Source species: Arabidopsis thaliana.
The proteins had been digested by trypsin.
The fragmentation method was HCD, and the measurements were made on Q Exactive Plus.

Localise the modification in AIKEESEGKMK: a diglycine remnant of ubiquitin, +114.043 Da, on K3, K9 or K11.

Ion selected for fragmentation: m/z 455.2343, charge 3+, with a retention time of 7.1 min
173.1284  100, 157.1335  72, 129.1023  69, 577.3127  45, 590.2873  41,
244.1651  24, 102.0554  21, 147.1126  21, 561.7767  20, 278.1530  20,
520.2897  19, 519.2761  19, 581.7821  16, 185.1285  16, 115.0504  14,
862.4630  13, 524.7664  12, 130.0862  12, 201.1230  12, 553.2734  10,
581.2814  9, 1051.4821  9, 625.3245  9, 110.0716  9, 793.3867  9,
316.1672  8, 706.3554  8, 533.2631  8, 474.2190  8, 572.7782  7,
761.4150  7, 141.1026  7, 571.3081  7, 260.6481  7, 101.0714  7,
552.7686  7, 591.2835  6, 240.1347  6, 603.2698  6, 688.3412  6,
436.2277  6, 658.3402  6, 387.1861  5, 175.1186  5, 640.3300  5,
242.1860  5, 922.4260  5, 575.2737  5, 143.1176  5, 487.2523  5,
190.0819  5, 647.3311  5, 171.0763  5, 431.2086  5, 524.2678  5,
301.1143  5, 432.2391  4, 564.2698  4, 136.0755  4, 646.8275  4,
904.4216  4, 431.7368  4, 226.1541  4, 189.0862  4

The modification must be on K9, not on K11, to fit y1 at 147.1126 and y2 at 278.1530. The signal assigned to y3 at 520.2897, y4 at 577.3127 and y6 at 793.3867 is compatible with K9 and not with K3. K9 bears the modification, and the peptide is AIKEESEGK[+114.0429]MK.

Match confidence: 99%
Marked peaks: {"102.0554": "Imm-E", "129.1023": "y1-H2O", "130.0862": "y1-NH3", "147.1126": "y1", "157.1335": "a2", "185.1285": "b2", "242.1860": "internal IK", "260.6481": "y3++", "278.1530": "y2", "387.1861": "internal KEE", "431.2086": "internal GK[+114.0429]M", "474.2190": "internal KEES", "520.2897": "y3", "571.3081": "b5", "577.3127": "y4", "581.2814": "y9-H2O++", "590.2873": "y9++", "640.3300": "b6-H2O", "646.8275": "y10++", "647.3311": "y10++ iso1", "658.3402": "b6", "688.3412": "y5-H2O", "706.3554": "y5", "793.3867": "y6", "904.4216": "y7-H2O", "922.4260": "y7"}